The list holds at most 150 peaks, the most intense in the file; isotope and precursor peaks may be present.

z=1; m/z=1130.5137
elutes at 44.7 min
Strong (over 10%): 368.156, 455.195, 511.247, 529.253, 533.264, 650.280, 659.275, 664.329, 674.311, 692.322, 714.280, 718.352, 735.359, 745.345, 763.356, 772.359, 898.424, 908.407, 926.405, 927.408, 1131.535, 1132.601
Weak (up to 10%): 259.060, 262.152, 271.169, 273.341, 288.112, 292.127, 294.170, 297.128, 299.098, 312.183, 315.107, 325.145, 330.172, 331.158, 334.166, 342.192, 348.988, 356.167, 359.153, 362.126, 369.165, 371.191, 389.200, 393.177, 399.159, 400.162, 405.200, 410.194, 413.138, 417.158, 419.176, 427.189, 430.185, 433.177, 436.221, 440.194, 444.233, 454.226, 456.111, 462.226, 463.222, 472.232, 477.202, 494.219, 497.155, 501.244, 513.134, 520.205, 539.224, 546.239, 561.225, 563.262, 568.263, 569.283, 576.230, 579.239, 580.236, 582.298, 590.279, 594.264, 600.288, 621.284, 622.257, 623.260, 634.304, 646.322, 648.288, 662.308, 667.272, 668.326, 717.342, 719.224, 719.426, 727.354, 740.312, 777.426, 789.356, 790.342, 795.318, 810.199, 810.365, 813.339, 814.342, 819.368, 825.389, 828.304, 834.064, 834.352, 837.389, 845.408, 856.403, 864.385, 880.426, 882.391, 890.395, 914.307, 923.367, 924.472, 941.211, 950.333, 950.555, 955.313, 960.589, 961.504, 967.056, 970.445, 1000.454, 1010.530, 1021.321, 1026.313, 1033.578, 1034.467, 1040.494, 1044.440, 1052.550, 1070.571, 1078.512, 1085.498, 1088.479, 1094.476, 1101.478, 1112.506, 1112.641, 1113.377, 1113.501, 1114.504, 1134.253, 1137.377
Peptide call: TEGALGYAYW
Posterior probability: 0.99
Competing matches: none close
Elemental formula: C54H71N11O16
Calculated mass: 1129.5080 Da
Precursor mass error: -1.4 ppm
Matched intensity: 38%
Bond coverage: 7 of 9
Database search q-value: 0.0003
From protein: Superkiller complex protein 3 (SKIC3, Q6PGP7)
Location: 927-936
Species: Homo sapiens
Precursor neutral mass: 1129.506 Da
Residues the ladder does not order: T1-G3
Ion assignments: 288.11 = b3+, 292.13 = int(GYA), 331.16 = a4+, 359.15 = b4+, 368.16 = y2+, 369.17 = y2+ 13C, 371.19 = int(EGAL), 444.23 = a5+, 454.23 = b5-H2O+, 472.23 = b5+, 511.25 = b6-H2O+, 529.25 = b6+, 659.28 = y5+, 664.33 = a7+, 674.31 = b7-H2O+, 692.32 = b7+, 735.36 = a8+, 745.35 = b8-H2O+, 763.36 = b8+, 772.36 = y6+, 898.42 = a9+, 908.41 = b9-H2O+, 926.41 = b9+, 927.41 = b9+ 13C, 1112.51 = precursor-H2O+

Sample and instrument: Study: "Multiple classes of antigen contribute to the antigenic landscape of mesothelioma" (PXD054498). The specimen is from Homo sapiens. Recorded for this sample: material: pleural effusion cells; clinical group: epithelioid malignant pleural mesothelioma; extract: HLA class I peptides (W6/32 immunoprecipitation). Enzyme field: none; sample not digested. The experiment used Bruker Daltonics timsTOF series as its mass spectrometer.